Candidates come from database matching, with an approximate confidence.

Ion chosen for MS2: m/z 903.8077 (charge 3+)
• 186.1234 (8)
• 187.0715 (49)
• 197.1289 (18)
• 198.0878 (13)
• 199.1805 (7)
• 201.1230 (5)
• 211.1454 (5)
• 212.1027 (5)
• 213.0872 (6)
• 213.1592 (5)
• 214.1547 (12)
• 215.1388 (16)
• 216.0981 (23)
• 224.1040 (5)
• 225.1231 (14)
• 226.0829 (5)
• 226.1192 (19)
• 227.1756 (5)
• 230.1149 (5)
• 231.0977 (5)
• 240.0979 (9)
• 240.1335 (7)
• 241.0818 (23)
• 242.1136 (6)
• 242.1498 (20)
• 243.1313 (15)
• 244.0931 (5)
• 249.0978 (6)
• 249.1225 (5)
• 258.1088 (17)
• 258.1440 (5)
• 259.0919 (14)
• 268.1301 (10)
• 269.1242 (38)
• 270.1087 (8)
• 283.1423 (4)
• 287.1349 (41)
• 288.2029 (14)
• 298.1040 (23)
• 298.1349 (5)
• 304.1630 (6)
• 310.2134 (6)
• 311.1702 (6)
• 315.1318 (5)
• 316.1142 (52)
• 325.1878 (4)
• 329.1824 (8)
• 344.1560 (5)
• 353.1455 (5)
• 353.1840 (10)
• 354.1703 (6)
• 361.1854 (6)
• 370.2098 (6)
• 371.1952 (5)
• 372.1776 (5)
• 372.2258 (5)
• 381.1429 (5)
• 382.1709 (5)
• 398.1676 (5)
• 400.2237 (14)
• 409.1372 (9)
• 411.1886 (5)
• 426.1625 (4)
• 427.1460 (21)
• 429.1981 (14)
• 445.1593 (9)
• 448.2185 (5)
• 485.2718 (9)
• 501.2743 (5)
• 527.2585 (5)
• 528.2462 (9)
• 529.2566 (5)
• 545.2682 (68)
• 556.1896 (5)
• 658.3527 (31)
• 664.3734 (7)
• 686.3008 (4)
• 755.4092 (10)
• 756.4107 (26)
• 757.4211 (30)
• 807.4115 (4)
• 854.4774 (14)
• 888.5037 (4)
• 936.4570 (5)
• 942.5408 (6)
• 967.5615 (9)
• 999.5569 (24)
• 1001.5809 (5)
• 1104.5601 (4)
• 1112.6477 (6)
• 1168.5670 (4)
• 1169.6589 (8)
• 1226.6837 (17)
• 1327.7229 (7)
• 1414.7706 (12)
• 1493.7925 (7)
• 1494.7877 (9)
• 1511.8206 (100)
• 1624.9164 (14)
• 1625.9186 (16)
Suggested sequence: ASQLQEGEEILPSTGGIGK[Carbamidomethyl]VLPSGER
Estimated confidence: 90%
Elemental formula: C115H193N33O42 | Precursor mass error: +1.2 ppm | Backbone bonds with an ion: 17 of 25 | Stretches of unproven order: A1-Q3, Q5-I10, E25-R26
Identified fragments: 1511.82 -> y(15), 545.27 -> y(5), 316.11 -> int(EGE), 187.07 -> int(EG), 287.13 -> b(3), 269.12 -> b(3)-H2O, 658.35 -> y(6), 757.42 -> y(7), 756.41 -> y(15)^2+, 999.56 -> y(9), 216.10 -> y(4)-NH3^2+, 241.08 -> int(EE-H2O), 298.10 -> int(EGE-H2O), 242.15 -> int(QL), 258.11 -> int(QE), 1226.68 -> y(12), 1625.92 -> y(16) isotope, 400.22 -> b(4), 259.09 -> int(EE), 1624.92 -> y(16), 429.20 -> int(GEEI), 1414.77 -> y(14), 214.15 -> int(QL-CO), 353.18 -> int(LQE-H2O), 528.25 -> y(5)-NH3, 445.16 -> int(EGEE), 1494.79 -> y(15)-NH3, 240.10 -> int(QE-H2O), 1169.66 -> y(11), 270.11 -> b(3)-NH3, 329.18 -> int(SQL), 1493.79 -> y(15)-H2O, 199.18 -> int(IL-CO), 1327.72 -> y(13), 664.37 -> y(13)^2+, 304.16 -> y(2), 311.17 -> int(SQL-H2O), 310.21 -> int(VLP), 370.21 -> y(7)-H2O^2+, 242.11 -> int(PSG), 361.19 -> y(3), 1112.65 -> y(10), 942.54 -> y(8), 372.23 -> a(4), 344.16 -> y(3)-NH3, 211.15 -> int(LP), 224.10 -> int(PSG-H2O), 230.11 -> int(QE-CO), 315.13 -> int(QEG), 527.26 -> y(5)-H2O, 448.22 -> y(4), 231.10 -> int(EE-CO), 213.16 -> int(VL), 371.20 -> int(LQE), 372.18 -> int(EEI), 227.18 -> int(IL)

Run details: Digestion of the proteins employed trypsin. The method of fragmentation was HCD.